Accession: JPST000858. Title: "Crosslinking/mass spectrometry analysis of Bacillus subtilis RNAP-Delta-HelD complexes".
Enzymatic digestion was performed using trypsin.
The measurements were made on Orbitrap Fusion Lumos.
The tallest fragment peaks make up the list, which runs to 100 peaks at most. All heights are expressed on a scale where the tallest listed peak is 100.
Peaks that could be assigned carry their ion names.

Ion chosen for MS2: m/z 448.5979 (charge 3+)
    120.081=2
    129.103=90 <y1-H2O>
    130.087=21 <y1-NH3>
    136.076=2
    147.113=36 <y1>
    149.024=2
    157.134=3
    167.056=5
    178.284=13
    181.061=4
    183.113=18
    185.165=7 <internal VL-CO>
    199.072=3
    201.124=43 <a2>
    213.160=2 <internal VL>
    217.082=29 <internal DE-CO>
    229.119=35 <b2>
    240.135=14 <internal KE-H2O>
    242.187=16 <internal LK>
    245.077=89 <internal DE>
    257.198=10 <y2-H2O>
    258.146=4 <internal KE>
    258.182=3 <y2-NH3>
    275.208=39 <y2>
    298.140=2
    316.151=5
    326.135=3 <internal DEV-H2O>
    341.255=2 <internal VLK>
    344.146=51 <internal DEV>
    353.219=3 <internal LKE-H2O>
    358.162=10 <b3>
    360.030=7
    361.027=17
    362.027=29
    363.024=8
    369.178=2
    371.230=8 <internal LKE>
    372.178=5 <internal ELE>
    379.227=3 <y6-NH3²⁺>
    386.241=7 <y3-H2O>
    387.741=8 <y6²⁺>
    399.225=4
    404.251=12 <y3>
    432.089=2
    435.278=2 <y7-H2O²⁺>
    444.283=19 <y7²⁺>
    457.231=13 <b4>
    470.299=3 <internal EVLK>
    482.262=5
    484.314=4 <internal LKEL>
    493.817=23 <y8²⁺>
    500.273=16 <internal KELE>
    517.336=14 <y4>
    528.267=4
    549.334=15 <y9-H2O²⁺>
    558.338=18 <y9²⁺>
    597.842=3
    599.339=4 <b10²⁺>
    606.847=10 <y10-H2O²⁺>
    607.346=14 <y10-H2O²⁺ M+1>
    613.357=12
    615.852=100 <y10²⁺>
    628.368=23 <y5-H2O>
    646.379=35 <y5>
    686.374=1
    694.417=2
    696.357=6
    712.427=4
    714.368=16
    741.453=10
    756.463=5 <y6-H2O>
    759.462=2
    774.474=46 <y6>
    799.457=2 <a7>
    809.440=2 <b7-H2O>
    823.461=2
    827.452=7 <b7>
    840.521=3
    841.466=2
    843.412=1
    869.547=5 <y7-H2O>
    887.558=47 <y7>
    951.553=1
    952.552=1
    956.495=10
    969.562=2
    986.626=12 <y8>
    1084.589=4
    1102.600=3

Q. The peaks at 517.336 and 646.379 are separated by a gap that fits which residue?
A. The step is 129.043; glutamate (E) has residue mass 129.043 and matches it.

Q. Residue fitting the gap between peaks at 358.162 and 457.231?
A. The spacing comes out at 99.069. That corresponds to valine (V), residue mass 99.068.

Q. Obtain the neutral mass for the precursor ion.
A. Subtract 1.00728 from the m/z and multiply the result by 3: 1342.772 Da.

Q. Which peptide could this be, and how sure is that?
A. IDEVLKELEKK (99%)